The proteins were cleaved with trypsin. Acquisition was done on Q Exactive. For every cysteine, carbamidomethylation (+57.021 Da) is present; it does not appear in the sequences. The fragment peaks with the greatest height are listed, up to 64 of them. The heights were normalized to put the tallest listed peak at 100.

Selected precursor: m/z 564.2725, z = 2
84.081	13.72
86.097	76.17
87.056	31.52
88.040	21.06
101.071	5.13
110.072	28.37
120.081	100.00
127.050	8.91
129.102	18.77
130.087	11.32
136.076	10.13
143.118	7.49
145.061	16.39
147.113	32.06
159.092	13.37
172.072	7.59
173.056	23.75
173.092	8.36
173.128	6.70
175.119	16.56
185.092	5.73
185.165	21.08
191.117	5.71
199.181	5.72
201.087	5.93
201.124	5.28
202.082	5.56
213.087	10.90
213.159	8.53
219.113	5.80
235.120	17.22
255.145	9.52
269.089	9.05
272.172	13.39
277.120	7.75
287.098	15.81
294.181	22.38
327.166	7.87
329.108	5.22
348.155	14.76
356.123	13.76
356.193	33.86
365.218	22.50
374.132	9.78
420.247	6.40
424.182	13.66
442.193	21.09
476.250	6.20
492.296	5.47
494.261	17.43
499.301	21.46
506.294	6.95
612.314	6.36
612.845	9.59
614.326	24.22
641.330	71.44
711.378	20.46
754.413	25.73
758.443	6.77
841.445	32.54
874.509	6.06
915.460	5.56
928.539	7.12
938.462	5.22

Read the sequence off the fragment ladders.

Precursor m/z = 564.2725, charge = 2+, neutral mass = 1126.530 Da.

y-ion series, C-terminus onward, starting at 19.018 (water plus a proton):
y1 147.113: +128.095 = K
y2 294.181: +147.068 = F
y3 365.218: +71.037 = A
y4 494.261: +129.043 = E
y5 641.330: +147.069 = F
y6 754.413: +113.083 = L/I
y7 841.445: +87.032 = S
Subtract the last y ion from the whole peptide (MH+): 286.09 = an unread stretch

b-ion series, N-terminus onward, starting at 1.007 (a proton):
b2 173.056: +172.049 = possibly D + G (order not shown)
b3 287.098: +114.042 = N
b4 374.132: +87.034 = S

Partial sequence: [gap 172.049]NSLFEAFK. L is written for L/I.

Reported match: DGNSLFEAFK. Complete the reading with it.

DG weighs 172.048, for the gap of 172.049.
Its calculated mass is 1126.529 Da, and the precursor gives 1126.530.

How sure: secure, 99%
Marked peaks: 147.113: y1, 294.181: y2, 365.218: y3, 494.261: y4, 641.330: y5, 754.413: y6, 841.445: y7, 173.056: b2, 287.098: b3, 374.132: b4, 129.102: y1-H2O, 130.087: y1-NH3, 476.250: y4-H2O, 938.462: y8-NH3, 269.089: b3-H2O, 356.123: b4-H2O, 88.040: a1, 145.061: a2, 172.072: GN internal, 173.128: SL-CO internal, 191.117: AF-CO internal, 201.087: EA internal, 201.124: SL internal, 202.082: NS internal, 219.113: AF internal, 277.120: FE internal, 348.155: FEA internal, 84.081: Imm-K-NH3, 86.097: Imm-L/I, 87.056: Imm-N, 120.081: Imm-F
Probable second peptide in the scan: ATPHIVALAHITGGGFPDNLPR [z=4] - 173.092: b2, 175.119: y1, 272.172: y2, 499.301: y4, 614.326: y5, 711.378: y6, 874.509: b9